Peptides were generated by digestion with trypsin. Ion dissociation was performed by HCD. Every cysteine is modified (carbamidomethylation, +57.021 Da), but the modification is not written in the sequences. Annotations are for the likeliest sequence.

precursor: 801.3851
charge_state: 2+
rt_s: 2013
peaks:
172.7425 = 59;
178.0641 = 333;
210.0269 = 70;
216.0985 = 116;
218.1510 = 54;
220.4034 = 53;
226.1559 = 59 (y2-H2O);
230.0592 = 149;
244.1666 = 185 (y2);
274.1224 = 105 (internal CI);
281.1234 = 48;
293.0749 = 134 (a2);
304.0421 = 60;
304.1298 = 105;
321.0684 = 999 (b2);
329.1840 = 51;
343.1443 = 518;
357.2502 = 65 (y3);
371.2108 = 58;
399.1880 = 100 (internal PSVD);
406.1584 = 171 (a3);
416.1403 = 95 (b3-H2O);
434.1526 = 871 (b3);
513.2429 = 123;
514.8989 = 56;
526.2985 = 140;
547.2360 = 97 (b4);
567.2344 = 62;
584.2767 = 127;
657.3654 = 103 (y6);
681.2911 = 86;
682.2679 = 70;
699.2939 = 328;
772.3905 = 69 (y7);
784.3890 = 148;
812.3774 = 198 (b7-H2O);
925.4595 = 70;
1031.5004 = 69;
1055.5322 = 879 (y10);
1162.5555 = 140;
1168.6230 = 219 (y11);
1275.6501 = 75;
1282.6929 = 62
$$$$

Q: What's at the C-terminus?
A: Residue: lysine (K).

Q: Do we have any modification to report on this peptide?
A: Nope.

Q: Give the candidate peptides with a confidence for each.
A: CCILPSVDNADLPK, 0.99

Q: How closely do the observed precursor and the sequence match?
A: The error is -2.0 ppm relative to the theoretical m/z of 801.3867.

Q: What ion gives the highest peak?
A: It is b2 at m/z 321.0684: the first 2 residues (CC), charge 1+.

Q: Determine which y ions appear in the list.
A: y2, y3, y6, y7, y10 and y11.

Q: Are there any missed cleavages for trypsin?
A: It has none.